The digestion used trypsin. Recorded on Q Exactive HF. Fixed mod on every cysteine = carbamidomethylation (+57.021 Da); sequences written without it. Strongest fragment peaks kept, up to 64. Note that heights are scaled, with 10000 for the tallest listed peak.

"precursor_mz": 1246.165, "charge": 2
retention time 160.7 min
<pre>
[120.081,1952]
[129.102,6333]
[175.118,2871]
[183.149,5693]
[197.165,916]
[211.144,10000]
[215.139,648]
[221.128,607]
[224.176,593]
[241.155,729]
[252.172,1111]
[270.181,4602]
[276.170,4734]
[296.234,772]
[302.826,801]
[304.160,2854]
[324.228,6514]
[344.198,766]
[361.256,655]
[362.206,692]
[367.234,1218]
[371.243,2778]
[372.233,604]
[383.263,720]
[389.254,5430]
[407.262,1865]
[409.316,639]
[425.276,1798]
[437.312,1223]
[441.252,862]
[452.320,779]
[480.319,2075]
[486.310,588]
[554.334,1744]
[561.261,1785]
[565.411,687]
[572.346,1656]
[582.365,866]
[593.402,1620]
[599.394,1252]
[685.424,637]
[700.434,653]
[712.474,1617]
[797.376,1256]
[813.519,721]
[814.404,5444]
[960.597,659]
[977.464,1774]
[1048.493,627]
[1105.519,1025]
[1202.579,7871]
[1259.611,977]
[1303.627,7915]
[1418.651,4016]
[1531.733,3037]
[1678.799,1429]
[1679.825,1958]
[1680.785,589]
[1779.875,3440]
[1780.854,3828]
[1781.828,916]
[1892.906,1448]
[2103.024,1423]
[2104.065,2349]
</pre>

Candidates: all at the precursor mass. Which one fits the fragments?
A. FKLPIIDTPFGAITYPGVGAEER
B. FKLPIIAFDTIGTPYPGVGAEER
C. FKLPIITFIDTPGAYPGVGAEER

The answer is C.

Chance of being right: 0.99
Fragment assignments:
  120.081 immonium F
  175.118 y1
  183.149 int. LP-CO
  211.144 int. LP
  215.139 int. IT
  276.170 b2
  304.160 y2
  324.228 int. LPI
  344.198 int. ITF-H2O
  361.256 a3
  362.206 int. ITF
  371.243 b3-H2O
  372.233 b3-NH3
  389.254 b3
  425.276 int. PIIT
  437.312 int. LPII
  452.320 int. KLPI
  486.310 b4
  561.261 y5
  572.346 int. PIITF
  582.365 b5-NH3
  599.394 b5
  685.424 int. PIITFI
  712.474 b6
  797.376 y8-NH3
  813.519 b7
  814.404 y8
  960.597 b8
  977.464 y9
  1048.493 y10
  1105.519 y11
  1202.579 y12
  1303.627 y13
  1418.651 y14
  1531.733 y15
  1678.799 y16